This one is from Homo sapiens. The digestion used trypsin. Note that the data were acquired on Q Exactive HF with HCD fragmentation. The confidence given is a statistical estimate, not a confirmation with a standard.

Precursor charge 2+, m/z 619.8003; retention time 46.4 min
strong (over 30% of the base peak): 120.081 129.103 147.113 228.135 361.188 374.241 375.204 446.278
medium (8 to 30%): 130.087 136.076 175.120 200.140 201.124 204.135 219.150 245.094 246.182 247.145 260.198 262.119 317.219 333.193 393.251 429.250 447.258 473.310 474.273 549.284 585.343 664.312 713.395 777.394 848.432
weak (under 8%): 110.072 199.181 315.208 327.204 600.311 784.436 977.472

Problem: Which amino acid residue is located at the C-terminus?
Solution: R = arginine.

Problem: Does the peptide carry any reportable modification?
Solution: Yes, report oxidation on M8.

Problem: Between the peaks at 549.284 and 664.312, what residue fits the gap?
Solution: The gap comes to 115.028. The residue that fits is aspartate (D), residue mass 115.027.

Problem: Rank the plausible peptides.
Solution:
- FNEALDIM[Oxidation]NR (confident)

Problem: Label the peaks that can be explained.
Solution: 175.120 is y1, 549.284 is y4, 664.312 is y5, 777.394 is y6, 848.432 is y7, 977.472 is y8, 262.119 is b2, 600.311 is y5-CH4SO, 713.395 is y6-CH4SO, 784.436 is y7-CH4SO, 245.094 is b2-NH3, 120.081 is immonium F

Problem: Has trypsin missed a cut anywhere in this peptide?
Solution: It has none.

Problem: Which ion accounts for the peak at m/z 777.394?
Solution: The peak at m/z 777.394 is the ion y6, which here means the last 6 residues (LDIMNR), charge 1+.

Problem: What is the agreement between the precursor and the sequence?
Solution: The calculated value is m/z 619.7953, and the resulting error is +8.0 ppm.

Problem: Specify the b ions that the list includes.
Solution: b2.